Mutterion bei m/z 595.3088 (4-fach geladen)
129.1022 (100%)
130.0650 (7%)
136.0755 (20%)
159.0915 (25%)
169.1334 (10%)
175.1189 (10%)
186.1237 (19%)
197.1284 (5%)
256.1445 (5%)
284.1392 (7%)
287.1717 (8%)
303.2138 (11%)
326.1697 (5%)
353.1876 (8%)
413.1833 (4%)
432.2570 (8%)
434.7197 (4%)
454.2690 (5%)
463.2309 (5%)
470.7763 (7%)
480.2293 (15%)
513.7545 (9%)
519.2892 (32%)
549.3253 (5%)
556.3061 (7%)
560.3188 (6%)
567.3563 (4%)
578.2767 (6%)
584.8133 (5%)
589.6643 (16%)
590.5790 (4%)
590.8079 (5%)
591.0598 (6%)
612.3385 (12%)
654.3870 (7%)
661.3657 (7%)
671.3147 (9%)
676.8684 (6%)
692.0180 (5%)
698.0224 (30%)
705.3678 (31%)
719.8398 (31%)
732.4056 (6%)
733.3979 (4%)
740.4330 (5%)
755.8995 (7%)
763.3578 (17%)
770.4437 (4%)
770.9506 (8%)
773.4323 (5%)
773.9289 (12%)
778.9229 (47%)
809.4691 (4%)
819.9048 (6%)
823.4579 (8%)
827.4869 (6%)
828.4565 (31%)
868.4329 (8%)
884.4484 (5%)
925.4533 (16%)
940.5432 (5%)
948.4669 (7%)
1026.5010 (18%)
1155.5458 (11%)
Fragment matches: 175.12 is y1 +R | 303.21 is y2 +K | 432.26 is y3 +E | 519.29 is y4 +S | 705.37 is y5 +W | 353.19 is y5²⁺ | 868.43 is y6 +Y | 434.72 is y6²⁺ | 925.45 is y7 +G | 463.23 is y7²⁺ | 1026.50 is y8 +T | 513.75 is y8²⁺ | 1155.55 is y9 +E | 578.28 is y9²⁺ | 671.31 is y10²⁺ +W | 719.84 is y11²⁺ +P | 480.23 is y11³⁺ | 763.36 is y12²⁺ +S | 819.90 is y13²⁺ +L | 948.47 is y15²⁺ +EK | 698.02 is y17³⁺ +PV | 287.17 is b3 +TGK | 612.34 is b6 +PVE | 740.43 is b7 +K | 940.54 is b9 +LS | 470.78 is b9²⁺ | 676.87 is b12²⁺ +PWE | 755.90 is b14²⁺ +TG | 590.81 is parent-H2O⁴⁺ | 169.13 is int. PV-CO | 186.12 is int. GK | 197.13 is int. PV | 256.14 is int. PW-CO | 284.14 is int. PW | 326.17 is int. PVE | 413.18 is int. PWE | 454.27 is int. KPVE | 654.39 is int. PVEKLS | 136.08 is Imm-Y | 159.09 is Imm-W | 591.06 is parent-H2O⁴⁺+i
Sequence: TGKPVEKLSPWETGYWSEKR
Estimated confidence: 0.99
Mods: none
Calculated monoisotopic mass: 2377.2066 Da
Precursor mass error: -0.2 ppm
Explained intensity: 60%
Bonds covered: 16 of 19
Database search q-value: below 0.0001
Organism: Akkermansia muciniphila
Precursor neutral mass: 2377.206 Da
Order not fixed by the main ion series: T1-K3, P4-V5

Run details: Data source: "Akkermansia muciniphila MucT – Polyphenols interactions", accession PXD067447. The biological source of the sample is Akkermansia muciniphila ATCC BAA-835. The peptides come from proteins digested with trypsin. Which instrument and fragmentation? Orbitrap Exploris 480 and HCD.